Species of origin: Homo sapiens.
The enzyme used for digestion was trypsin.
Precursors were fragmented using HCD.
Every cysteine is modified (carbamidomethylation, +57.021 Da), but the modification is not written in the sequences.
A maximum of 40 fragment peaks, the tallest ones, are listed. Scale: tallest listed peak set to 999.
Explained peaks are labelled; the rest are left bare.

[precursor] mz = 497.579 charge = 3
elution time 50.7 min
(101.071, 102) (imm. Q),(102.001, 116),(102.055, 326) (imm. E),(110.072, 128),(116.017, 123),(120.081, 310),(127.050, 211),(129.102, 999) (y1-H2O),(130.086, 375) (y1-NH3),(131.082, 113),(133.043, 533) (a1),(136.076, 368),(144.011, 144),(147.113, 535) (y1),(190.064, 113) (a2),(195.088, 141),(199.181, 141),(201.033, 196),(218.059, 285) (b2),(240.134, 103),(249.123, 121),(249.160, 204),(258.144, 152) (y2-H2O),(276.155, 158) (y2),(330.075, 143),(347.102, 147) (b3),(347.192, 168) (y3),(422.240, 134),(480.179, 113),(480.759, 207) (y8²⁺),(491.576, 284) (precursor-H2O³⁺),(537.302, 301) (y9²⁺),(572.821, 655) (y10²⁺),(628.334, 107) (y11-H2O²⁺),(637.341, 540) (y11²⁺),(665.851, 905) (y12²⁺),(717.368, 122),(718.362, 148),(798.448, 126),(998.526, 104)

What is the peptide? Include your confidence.
CGEAIRSLQEAEK
Reliability: 99%

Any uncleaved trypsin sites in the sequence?
1, C-terminal to R6.

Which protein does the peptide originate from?
BRO1 domain-containing protein BROX (BROX, Q5VW32), residues 267 to 279.

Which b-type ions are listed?
b2 and b3.

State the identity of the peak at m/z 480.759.
The peak at m/z 480.759 is y8²⁺: the last 8 residues (RSLQEAEK), charge 2+.